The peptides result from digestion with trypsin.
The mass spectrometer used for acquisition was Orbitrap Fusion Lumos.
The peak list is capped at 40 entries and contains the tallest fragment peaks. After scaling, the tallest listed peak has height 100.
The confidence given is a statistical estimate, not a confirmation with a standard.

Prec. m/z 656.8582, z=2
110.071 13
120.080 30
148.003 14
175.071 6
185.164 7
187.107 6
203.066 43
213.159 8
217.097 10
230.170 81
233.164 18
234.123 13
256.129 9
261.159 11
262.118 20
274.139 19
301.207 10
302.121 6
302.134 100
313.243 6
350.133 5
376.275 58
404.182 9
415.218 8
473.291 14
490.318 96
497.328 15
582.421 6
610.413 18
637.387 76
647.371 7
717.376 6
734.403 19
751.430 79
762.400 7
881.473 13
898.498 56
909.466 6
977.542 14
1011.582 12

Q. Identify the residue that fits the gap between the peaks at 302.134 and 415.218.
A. The gap comes to 113.084. The residue that fits is leucine or isoleucine (L/I), residue mass 113.084.

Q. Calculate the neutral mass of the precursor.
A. 1311.702 Da, the result of (m/z minus 1.00728) times 2.

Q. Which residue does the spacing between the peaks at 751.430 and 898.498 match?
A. The gap equals 147.068 and corresponds to phenylalanine (F), which has a residue mass of 147.068.

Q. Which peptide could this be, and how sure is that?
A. SDVLFNFNK[+229.1629] [99%]

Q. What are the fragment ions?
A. b3 (302.134), y2 (490.318), intact tag (230.170), y4 (751.430), y3 (637.387), y1 (376.275), y5 (898.498), b2 (203.066), Imm-F (120.080), internal FN (262.118), a3 (274.139), y4-NH3 (734.403), internal LF-CO (233.164), y2-NH3 (473.291), y5-NH3 (881.473), internal FN-CO (234.123), y6 (1011.582), internal LF (261.159), b4 (415.218), internal VL (213.159), internal VL-CO (185.164), a2 (175.071)

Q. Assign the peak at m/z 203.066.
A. m/z 203.066 represents b2, namely the first 2 residues (SD), charge 1+.